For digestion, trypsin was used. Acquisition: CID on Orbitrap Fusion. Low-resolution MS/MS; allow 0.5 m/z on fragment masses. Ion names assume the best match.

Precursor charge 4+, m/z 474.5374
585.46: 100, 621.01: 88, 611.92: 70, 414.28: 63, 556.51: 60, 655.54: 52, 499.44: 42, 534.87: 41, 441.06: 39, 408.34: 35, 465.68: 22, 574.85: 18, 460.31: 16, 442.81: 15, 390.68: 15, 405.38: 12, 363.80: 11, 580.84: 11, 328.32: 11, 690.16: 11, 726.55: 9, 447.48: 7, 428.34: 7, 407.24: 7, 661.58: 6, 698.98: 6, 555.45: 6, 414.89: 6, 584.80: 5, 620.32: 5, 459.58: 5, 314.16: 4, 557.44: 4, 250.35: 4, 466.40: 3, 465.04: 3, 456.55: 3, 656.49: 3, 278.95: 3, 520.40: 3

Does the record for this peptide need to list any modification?
Yes, the peptide has a TMT 6/10/11-plex tag on the N-terminus and a TMT 6/10/11-plex tag on K12.

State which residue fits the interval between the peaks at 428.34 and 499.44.
The observed gap, 71.10, agrees with the residue mass of alanine (A), 71.04.

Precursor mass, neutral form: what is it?
Neutral mass = 4 × (m/z − 1.00728) = 1894.120 Da.

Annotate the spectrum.
y5 2+ at 442.81, y7 2+ +AL at 534.87, y8 2+ +T at 585.46, y8 3+ at 390.68, y9 2+ +A at 621.01, y11 2+ +GV at 698.98, b2 +[TMT6plex]-VV at 428.34, b3 +A at 499.44, b4 +G at 556.51, b5 +V at 655.54, b5 2+ at 328.32, b6 +A at 726.55, b6 2+ at 363.80, b13 3+ at 580.84, y11-H2O 2+ at 690.16, b7-H2O 2+ at 405.38, b8-H2O 2+ at 441.06, b7 2+ or y9 3+ at 414.28, b4 iso1 at 557.44, b5 iso1 at 656.49

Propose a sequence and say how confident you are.
[TMT6plex]-VVAGVATALAHK[TMT6plex]YH (firm)

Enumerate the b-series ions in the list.
b2, b3, b4, b5, b6 and b13.